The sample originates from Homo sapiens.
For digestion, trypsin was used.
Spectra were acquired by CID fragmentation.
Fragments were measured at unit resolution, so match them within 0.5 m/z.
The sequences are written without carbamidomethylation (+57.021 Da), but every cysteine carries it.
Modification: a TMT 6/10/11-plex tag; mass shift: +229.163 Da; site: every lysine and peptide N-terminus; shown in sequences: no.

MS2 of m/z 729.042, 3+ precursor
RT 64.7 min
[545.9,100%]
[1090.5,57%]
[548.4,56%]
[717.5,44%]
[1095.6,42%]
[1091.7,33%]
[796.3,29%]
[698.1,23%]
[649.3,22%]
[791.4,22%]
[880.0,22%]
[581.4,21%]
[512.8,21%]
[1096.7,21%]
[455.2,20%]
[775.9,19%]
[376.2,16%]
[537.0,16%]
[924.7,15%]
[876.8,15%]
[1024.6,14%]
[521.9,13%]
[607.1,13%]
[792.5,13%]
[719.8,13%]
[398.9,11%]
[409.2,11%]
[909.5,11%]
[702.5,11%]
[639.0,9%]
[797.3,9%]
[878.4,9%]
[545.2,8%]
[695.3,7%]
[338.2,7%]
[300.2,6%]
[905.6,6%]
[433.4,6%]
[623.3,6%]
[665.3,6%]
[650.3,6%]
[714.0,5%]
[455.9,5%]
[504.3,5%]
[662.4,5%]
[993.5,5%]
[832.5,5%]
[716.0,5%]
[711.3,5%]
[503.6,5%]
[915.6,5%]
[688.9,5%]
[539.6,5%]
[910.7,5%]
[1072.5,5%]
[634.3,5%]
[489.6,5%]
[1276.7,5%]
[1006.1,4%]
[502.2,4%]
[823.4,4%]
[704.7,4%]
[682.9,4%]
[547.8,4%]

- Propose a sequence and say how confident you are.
  GQSFFIDAPDSPATLAYR
Confidence: 0.99

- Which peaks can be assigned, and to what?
  y10^2+ at 545.9; y10 at 1090.5; b8^2+ at 548.4; b8 at 1095.6; b5 at 796.3; b11^2+ at 698.1; b4 at 649.3; y7 at 791.4; b15-18^2+ at 880.0; y11^2+ at 581.4; b7^2+ at 512.8; b8 M+1 at 1096.7; b6^2+ at 455.2; b16^2+ at 924.7; b7 at 1024.6; y7 M+1 at 792.5; b5^2+ at 398.9; y3 at 409.2; b6 at 909.5; y12^2+ at 639.0; b5 M+1 at 797.3; y8 at 878.4; y13^2+ at 695.3; y2 at 338.2; y5 at 623.3; b4 M+1 at 650.3; y4-18 at 504.3; y9 at 993.5; b14^2+ at 832.5; b16-18^2+ at 915.6; b11-18^2+ at 688.9; b6 M+1 at 910.7; y10-18 at 1072.5; y12 at 1276.7; b17^2+ at 1006.1; b3 at 502.2; b14-18^2+ at 823.4

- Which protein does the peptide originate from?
  Cytosolic Fe-S cluster assembly factor NUBP1 (NUBP1, P53384), residues 280 to 297.

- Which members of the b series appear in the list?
  b3, b4, b5, b6, b7, b8, b11, b14, b16 and b17.